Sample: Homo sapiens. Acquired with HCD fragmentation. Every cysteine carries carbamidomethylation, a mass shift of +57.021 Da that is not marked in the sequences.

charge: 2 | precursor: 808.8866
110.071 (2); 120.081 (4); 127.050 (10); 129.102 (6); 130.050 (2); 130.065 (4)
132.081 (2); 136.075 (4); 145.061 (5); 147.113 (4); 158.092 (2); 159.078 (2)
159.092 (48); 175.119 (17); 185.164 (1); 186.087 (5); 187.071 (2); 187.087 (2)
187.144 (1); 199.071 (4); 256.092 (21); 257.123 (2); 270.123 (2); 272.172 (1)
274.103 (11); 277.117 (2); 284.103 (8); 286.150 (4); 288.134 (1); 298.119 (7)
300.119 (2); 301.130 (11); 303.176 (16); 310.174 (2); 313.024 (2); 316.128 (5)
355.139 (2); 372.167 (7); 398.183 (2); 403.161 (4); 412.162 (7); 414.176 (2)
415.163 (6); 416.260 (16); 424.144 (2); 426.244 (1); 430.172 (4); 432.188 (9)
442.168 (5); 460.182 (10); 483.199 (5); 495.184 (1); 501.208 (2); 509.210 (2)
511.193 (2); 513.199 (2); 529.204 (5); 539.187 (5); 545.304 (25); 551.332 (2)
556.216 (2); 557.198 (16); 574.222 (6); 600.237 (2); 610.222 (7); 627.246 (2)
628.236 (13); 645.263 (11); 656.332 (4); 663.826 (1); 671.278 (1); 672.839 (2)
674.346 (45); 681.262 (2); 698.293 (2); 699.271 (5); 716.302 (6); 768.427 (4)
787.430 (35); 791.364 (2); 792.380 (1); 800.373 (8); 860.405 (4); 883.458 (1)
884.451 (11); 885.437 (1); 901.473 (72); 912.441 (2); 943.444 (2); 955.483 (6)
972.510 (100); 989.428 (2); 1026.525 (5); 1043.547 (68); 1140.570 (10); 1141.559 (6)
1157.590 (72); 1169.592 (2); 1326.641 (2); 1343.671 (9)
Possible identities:
* GSEWNAANLEELQR, 99%
Error: -0.2 ppm; Bond coverage: 12 of 13; Protein: Protein phosphatase Slingshot homolog 3 (SSH3, Q8TE77); Order taken from the database: G1-S2
Interpreted peaks:
ion	m/z
y8	972.510
y7	901.473
y10	1157.590
y9	1043.547
imm(W)	159.092
y5	674.346
y6	787.430
y4	545.304
b3-H2O	256.092
y1	175.119
b5-NH3	557.198
y2	303.176
y3	416.260
b6-NH3	628.236
internal WN	301.130
y7-NH3	884.451
b3	274.103
b6	645.263
b4	460.182
y10-NH3	1140.570
b2-H2O	127.050
y11	1343.671
a4	432.188
p-NH3^2	800.373
internal EWN-H2O	412.162
internal EW-H2O	298.119
internal WNA	372.167
y8-NH3	955.483
b5	574.222
b7	716.302
internal EW	316.128
b2	145.061
b4-H2O	442.168
internal NA	186.087
b7-NH3	699.271
y9-NH3	1026.525
y5-H2O	656.332
y2-NH3	286.150
internal EWN	430.172
internal SEW	403.161
internal NAA	257.123
b6-H2O	627.246
y1-NH3	158.092
y11-NH3	1326.641
internal EWNA	501.208
b7-H2O	698.293
b5-H2O	556.216
y11-NH3^2	663.826
internal EW-CO	288.134
y7-H2O	883.458